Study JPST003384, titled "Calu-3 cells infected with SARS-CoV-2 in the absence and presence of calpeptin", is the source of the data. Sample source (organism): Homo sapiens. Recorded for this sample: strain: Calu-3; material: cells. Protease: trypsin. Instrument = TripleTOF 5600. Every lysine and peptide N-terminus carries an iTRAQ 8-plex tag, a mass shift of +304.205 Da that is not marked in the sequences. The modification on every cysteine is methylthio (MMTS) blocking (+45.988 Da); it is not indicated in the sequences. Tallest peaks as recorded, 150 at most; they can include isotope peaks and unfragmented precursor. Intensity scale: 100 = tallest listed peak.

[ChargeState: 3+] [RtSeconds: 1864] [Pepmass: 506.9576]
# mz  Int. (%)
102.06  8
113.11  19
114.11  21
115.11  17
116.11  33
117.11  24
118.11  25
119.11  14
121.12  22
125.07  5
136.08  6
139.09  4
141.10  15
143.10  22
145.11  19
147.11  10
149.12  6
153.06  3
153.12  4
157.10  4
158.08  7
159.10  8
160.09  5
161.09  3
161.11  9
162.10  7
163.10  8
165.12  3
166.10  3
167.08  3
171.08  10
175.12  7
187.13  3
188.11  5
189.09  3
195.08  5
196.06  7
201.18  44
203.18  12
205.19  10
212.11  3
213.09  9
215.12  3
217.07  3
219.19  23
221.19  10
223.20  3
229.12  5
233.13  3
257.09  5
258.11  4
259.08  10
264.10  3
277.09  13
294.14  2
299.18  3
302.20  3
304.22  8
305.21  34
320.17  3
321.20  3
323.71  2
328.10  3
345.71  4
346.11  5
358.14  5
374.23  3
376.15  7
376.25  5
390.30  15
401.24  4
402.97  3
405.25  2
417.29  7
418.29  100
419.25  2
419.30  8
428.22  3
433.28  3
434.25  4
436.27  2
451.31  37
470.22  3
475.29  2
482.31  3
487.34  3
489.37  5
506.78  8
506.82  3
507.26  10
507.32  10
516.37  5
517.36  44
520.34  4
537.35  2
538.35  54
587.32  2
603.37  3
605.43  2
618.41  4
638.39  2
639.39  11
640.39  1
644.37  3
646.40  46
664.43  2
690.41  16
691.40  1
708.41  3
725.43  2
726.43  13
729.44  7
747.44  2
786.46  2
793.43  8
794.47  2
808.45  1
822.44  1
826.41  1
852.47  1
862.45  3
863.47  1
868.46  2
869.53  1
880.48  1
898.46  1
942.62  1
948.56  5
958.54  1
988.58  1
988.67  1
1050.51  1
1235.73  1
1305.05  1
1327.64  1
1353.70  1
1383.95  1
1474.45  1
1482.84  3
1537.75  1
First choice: IVEM[Oxidation]STSK (prob. 99%)
Explained intensity: 52%; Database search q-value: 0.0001; Precursor neutral mass: 1517.851 Da
Ions assigned:
102.06,imm. E
113.11,reporter
114.11,reporter
115.11,reporter
116.11,reporter
117.11,reporter
118.11,reporter
119.11,reporter
121.12,reporter
305.21,intact tag
376.15,int VEM[Oxidation]
390.30,a1
418.29,b1
419.30,b1 isotope
428.22,y5-H2O++
451.31,y1
489.37,a2
517.36,b2
520.34,y2-H2O
538.35,y2
618.41,a3
639.39,y3
640.39,y3 isotope
646.40,b3
708.41,y4-H2O
726.43,y4
729.44,b4-CH4SO
793.43,b4
852.47,a5
862.45,b5-H2O
880.48,b5